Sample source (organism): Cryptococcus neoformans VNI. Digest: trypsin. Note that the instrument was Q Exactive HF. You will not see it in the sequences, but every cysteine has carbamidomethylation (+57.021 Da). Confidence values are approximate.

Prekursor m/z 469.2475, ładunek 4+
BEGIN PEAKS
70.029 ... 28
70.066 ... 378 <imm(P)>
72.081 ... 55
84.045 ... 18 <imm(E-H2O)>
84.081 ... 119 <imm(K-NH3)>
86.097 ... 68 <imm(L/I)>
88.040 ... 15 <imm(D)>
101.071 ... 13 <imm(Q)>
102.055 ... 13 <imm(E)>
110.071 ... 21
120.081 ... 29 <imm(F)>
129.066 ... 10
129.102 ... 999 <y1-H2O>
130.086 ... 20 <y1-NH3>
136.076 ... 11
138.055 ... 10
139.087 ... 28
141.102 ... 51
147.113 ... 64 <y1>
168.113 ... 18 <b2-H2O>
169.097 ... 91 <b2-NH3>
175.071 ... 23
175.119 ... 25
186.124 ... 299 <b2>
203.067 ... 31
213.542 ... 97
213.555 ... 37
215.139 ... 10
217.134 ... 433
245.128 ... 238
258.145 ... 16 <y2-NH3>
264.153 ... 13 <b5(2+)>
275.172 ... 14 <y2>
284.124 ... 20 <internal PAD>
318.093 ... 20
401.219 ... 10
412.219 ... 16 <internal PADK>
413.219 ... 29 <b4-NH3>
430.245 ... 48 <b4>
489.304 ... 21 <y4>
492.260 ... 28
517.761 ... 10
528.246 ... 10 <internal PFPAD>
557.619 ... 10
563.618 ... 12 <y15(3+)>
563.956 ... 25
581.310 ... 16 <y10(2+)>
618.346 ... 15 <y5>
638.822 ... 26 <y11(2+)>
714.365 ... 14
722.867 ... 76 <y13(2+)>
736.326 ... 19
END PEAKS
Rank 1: GKPFPADKDGDKETLQK, probability 99%
Modifications: none | Monoisotopic mass: 1872.9581 Da | Share of listed intensity explained: 67% | Source protein: Dienelactone hydrolase domain-containing protein (CNAG_04443, J9VSC3) | Residues: 159-175 | Species: Cryptococcus neoformans | Observed mass: 1872.961 Da